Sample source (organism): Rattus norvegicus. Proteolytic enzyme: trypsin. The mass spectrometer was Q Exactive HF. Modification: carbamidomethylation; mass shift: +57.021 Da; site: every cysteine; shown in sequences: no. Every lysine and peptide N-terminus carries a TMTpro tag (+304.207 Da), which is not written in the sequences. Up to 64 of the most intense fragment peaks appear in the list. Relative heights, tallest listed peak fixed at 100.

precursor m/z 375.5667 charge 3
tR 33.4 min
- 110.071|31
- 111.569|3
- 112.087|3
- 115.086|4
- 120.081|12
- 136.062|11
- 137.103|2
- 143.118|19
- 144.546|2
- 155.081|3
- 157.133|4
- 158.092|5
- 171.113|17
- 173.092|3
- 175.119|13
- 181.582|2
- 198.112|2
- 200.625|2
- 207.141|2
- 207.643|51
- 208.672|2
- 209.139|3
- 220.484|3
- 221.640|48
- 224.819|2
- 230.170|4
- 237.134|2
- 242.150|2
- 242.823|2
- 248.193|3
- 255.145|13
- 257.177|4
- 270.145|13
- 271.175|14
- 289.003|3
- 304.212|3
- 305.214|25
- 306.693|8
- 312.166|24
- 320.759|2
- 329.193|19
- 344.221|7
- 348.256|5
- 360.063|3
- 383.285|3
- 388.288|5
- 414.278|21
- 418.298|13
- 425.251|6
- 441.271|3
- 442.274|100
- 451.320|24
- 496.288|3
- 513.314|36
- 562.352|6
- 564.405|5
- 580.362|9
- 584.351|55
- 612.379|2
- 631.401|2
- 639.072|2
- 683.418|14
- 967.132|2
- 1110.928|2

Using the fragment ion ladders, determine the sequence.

At charge 3+, a precursor m/z of 375.5667 gives a neutral mass of 1123.678 Da.

y ladder (C-terminus first), start = water + proton (19.018):
y1 175.119: +156.101 = R
y3 329.193: +154.074 = a gap that may be G + P (this step gives no order)
y5 513.314: +184.121 = a gap that may be A + L/I (this step gives no order)
y6 584.351: +71.037 = A
Difference between MH+ and the last y ion: 540.33 = a gap that may be H + V, after taking off the terminal +304.21 (this step gives no order)

The b series is read from the N-terminus and starts from a proton (1.007):
b1 442.274: +441.267 = H with the terminal +304.21
b3 612.379: +170.105 = a gap that may be A + V, or G + L/I (this step gives no order)
b4 683.418: +71.039 = A

The complement of y 584.351 lies 99.07 from b 442.274: V
The complement of y 329.193 lies 113.08 from b 683.418: L/I

Sequence with mass gaps: HVAAL[154.074 Da]R. I and L are not distinguished.

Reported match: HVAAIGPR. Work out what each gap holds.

154.074 Da is GP, whose residues add up to 154.074.
Its calculated mass is 1123.679 Da, and the precursor gives 1123.678.

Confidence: 99%
Annotation: [(175.119, "y1 +R"), (329.193, "y3 +GP"), (513.314, "y5 +AI"), (584.351, "y6 +A"), (442.274, "b1 +H"), (221.640, "b1 2+"), (271.175, "b2 2+ +V"), (612.379, "b3 +A"), (306.693, "b3 2+"), (683.418, "b4 +A"), (158.092, "y1-NH3"), (255.145, "y2-NH3"), (312.166, "y3-NH3"), (425.251, "y4-NH3"), (496.288, "y5-NH3"), (414.278, "a1"), (143.118, "VA-CO internal"), (155.081, "GP internal"), (171.113, "VA internal"), (242.150, "VAA internal"), (110.071, "imm H"), (112.087, "imm R-NH3"), (305.214, "tag ion")]